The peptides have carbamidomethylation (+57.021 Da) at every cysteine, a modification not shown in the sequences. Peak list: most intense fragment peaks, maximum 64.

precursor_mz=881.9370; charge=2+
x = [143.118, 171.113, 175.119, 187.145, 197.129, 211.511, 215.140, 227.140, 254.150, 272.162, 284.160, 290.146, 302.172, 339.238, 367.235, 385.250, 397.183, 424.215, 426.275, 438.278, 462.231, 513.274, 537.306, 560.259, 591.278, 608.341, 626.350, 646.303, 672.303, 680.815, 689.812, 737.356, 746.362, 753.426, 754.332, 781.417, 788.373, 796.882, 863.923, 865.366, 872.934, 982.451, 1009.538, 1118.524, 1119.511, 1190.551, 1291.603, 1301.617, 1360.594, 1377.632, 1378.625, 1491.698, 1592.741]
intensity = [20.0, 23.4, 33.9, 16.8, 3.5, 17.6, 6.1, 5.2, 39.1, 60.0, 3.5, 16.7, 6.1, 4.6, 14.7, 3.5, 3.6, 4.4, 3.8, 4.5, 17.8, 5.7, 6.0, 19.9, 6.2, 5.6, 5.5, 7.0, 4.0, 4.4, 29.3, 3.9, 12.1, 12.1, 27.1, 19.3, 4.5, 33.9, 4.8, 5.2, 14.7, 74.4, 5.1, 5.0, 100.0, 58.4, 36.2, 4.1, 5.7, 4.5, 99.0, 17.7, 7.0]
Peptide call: GITISTAHVEYETAN[Deamidated]R
Confidence in the match: 99%
Modified residues: deamidation on N15
Precursor mass error: +3.5 ppm
Cleavages seen: 12 of 15
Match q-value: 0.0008
Residues the ladder does not order: G1-I2, V9-E10, T13-A14
Fragment annotation: 143.12 = a2 | 171.11 = b2 | 175.12 = y1 | 187.15 = internal IT-CO | 197.13 = internal IT-H2O | 215.14 = internal IT | 254.15 = b3-H2O | 272.16 = b3 | 284.16 = internal TIS-H2O | 290.15 = y2 | 302.17 = internal TIS | 367.24 = b4-H2O | 385.25 = b4 | 397.18 = internal STAH | 462.23 = y4 | 560.26 = y9++ | 591.28 = y5 | 626.35 = b7-H2O | 646.30 = y11++ | 680.82 = y12-H2O++ | 689.81 = y12++ | 737.36 = b14++ | 746.36 = y13++ | 753.43 = a8 | 754.33 = y6 | 781.42 = b8 | 788.37 = y14-NH3++ | 796.88 = y14++ | 865.37 = y7-H2O | 872.93 = precursor-H2O++ | 982.45 = y8 | 1009.54 = b10 | 1119.51 = y9 | 1190.55 = y10 | 1291.60 = y11 | 1301.62 = b12 | 1360.59 = y12-H2O | 1378.63 = y12 | 1491.70 = y13 | 1592.74 = y14

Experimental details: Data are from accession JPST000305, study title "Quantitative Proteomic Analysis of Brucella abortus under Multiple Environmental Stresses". Biological source: Brucella abortus. The protease here was trypsin. Spectrometer: Q Exactive.